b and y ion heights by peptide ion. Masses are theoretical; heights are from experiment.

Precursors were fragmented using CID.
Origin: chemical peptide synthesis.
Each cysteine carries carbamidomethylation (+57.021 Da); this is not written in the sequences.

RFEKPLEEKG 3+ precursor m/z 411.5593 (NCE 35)
204.134 Th / 5 = y2
217.113 Th / 1 = b3(2+)
231.613 Th / 2 = y4(2+)
281.161 Th / 12 = b4(2+)
288.155 Th / 3 = y5(2+)
304.177 Th / 19 = b2
329.687 Th / 23 = b5(2+)
333.177 Th / 14 = y3
336.682 Th / 100 = y6(2+)
386.229 Th / 83 = b6(2+)
400.729 Th / 28 = y7(2+)
433.219 Th / 40 = b3
450.751 Th / 22 = b7(2+)
462.219 Th / 26 = y4
465.251 Th / 3 = y8(2+)
515.272 Th / 61 = b8(2+)
538.785 Th / 11 = y9(2+)
561.314 Th / 88 = b4
575.304 Th / 27 = y5
579.319 Th / 48 = b9(2+)
672.356 Th / 35 = y6

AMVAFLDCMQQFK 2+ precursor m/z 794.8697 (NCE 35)
294.181 Th / 17 = y2
302.153 Th / 16 = b3
373.190 Th / 14 = b4
421.188 Th / 12 = y6(2+)
422.240 Th / 30 = y3
478.702 Th / 2 = y7(2+)
520.259 Th / 32 = b5
535.244 Th / 34 = y8(2+)
550.298 Th / 41 = y4
608.778 Th / 14 = y9(2+)
633.343 Th / 53 = b6
644.297 Th / 18 = y10(2+)
681.339 Th / 23 = y5
693.831 Th / 63 = y11(2+)
748.370 Th / 35 = b7
759.351 Th / 12 = y12(2+)
841.370 Th / 36 = y6
908.400 Th / 13 = b8
956.396 Th / 100 = y7
1039.441 Th / 25 = b9
1069.480 Th / 78 = y8
1167.500 Th / 47 = b10
1216.549 Th / 58 = y9
1287.586 Th / 27 = y10
1295.558 Th / 33 = b11
1386.654 Th / 3 = y11
1442.627 Th / 58 = b12

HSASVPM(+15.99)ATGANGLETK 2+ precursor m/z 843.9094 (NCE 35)
248.160 Th / 6 = y2
296.135 Th / 4 = b3
377.203 Th / 2 = y3
383.167 Th / 3 = b4
395.209 Th / 1 = y8(2+)
482.236 Th / 29 = b5
490.287 Th / 2 = y4
547.309 Th / 10 = y5
579.289 Th / 1 = b6
599.269 Th / 2 = b13(2+)
603.295 Th / 12 = y12(2+)
661.352 Th / 4 = y6
696.345 Th / 1 = y14(2+)
720.333 Th / 2 = b15(2+)
726.324 Th / 3 = b7
731.864 Th / 4 = y15(2+)
732.389 Th / 2 = y7
775.380 Th / 4 = y16(2+)
789.410 Th / 10 = y8
797.361 Th / 4 = b8
890.458 Th / 5 = y9
898.409 Th / 4 = b9
955.430 Th / 1 = b10
961.495 Th / 4 = y10
1026.467 Th / 4 = b11
1108.530 Th / 1 = y11
1140.510 Th / 2 = b12
1205.583 Th / 100 = y12
1304.651 Th / 4 = y13
1310.616 Th / 3 = b14
1391.683 Th / 8 = y14
1439.658 Th / 8 = b15
1462.721 Th / 11 = y15
1540.706 Th / 2 = b16
1549.753 Th / 2 = y16

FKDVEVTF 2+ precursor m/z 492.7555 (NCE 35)
166.086 Th / 47 = y1
267.134 Th / 87 = y2
276.171 Th / 9 = b2
310.158 Th / 2 = b5(2+)
359.692 Th / 2 = b6(2+)
366.202 Th / 11 = y3
391.198 Th / 4 = b3
410.216 Th / 39 = b7(2+)
419.221 Th / 8 = y7(2+)
594.313 Th / 2 = y5
619.309 Th / 21 = b5
709.340 Th / 5 = y6
718.377 Th / 100 = b6
819.425 Th / 82 = b7
837.435 Th / 2 = y7

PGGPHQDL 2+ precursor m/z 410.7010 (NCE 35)
132.102 Th / 3 = y1
155.081 Th / 4 = b2
212.103 Th / 4 = b3
223.611 Th / 2 = b5(2+)
247.129 Th / 8 = y2
287.640 Th / 23 = b6(2+)
309.156 Th / 3 = b4
333.664 Th / 1 = y6(2+)
345.154 Th / 100 = b7(2+)
362.175 Th / 2 = y7(2+)
375.187 Th / 16 = y3
446.215 Th / 39 = b5
512.246 Th / 4 = y4
574.273 Th / 12 = b6
609.299 Th / 2 = y5
666.321 Th / 8 = y6
689.300 Th / 6 = b7
723.342 Th / 15 = y7

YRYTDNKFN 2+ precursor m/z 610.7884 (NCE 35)
280.129 Th / 8 = y2
320.172 Th / 3 = b2
408.224 Th / 3 = y3
471.227 Th / 5 = b7(2+)
483.235 Th / 3 = b3
522.267 Th / 35 = y4
529.257 Th / 4 = y8(2+)
544.762 Th / 100 = b8(2+)
584.283 Th / 10 = b4
637.294 Th / 2 = y5
699.310 Th / 46 = b5
813.353 Th / 11 = b6
901.405 Th / 3 = y7
941.448 Th / 35 = b7

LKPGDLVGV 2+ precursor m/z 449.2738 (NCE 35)
175.108 Th / 4 = y2
242.186 Th / 40 = b2
390.734 Th / 2 = b8(2+)
511.287 Th / 1 = b5
624.372 Th / 1 = b6
656.361 Th / 100 = y7
723.440 Th / 10 = b7
780.461 Th / 2 = b8